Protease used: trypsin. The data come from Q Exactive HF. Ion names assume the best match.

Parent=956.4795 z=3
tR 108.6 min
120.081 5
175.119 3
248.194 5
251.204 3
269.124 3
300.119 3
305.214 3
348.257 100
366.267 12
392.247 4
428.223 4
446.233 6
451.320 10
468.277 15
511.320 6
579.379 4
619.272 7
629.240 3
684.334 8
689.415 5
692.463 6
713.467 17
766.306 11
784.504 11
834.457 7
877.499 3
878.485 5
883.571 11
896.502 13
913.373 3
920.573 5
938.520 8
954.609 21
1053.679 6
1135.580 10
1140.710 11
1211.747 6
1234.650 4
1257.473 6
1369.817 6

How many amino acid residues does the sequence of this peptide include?
Its length is 24 residues.

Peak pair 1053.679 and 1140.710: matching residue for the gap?
A difference of 87.031 is observed; it matches serine (S), residue mass 87.032.

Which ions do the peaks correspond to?
954.609 y10, 713.467 y7, 468.277 b1, 784.504 y8, 883.571 y9, 1140.710 y12, 766.306 b3, 619.272 b2, 1257.473 b7, 1053.679 y11, 1211.747 y13, 1369.817 y15, 120.081 imm F, 305.214 whole tag, 175.119 y1, 913.373 b4

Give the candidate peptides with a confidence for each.
- (tmtpro)-YC(triox)M(ox)FNDDIQGTASVAVAGILAALR - probable, 90%

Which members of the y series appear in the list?
y1, y7, y8, y9, y10, y11, y12, y13 and y15.

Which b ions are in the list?
b1, b2, b3, b4 and b7.